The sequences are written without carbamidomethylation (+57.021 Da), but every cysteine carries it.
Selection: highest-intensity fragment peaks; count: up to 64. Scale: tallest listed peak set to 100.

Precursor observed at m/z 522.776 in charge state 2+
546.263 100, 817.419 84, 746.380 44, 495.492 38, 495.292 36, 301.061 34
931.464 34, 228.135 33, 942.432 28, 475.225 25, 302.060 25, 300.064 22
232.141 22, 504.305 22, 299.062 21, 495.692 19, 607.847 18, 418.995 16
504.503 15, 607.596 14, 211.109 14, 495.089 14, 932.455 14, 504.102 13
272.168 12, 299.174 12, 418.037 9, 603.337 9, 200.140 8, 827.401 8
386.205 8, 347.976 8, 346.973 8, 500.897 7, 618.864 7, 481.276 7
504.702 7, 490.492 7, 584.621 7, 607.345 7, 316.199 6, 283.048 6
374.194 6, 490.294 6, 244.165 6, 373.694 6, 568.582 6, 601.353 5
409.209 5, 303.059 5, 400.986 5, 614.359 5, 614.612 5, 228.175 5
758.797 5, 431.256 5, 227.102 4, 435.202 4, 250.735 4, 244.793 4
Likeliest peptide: INAK(lac)ANEGR - 75%
Ions assigned: 232.141: y2, 475.225: y4, 546.263: y5, 746.380: y6, 373.694: y6++, 817.419: y7, 409.209: y7++, 931.464: y8, 228.135: b2, 299.174: b3, 211.109: b2-NH3, 481.276: b4-H2O, 200.140: a2, 386.205: internal-NAK(lac)

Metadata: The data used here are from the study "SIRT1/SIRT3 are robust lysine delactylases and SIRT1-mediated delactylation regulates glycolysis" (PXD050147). The origin of the sample is Homo sapiens. The study asks whether the sirtuins SIRT1 and SIRT3 remove lysine lactylation (Kla) and which proteins they target. Proteins from wild-type, SIRT1 knockout and SIRT3 knockout HepG2 cells were digested, and lactylated or acetylated peptides were enriched with pan-specific antibodies and quantified. The sample: strain: HepG2; material: cells; health: hepatoblastoma; genotype: wild type; extract: lysine lactylation peptide enrichment (pan anti-Kla). Peptides were generated by digestion with trypsin. Mass spectrometer: Q Exactive HF. Fragmentation method: HCD.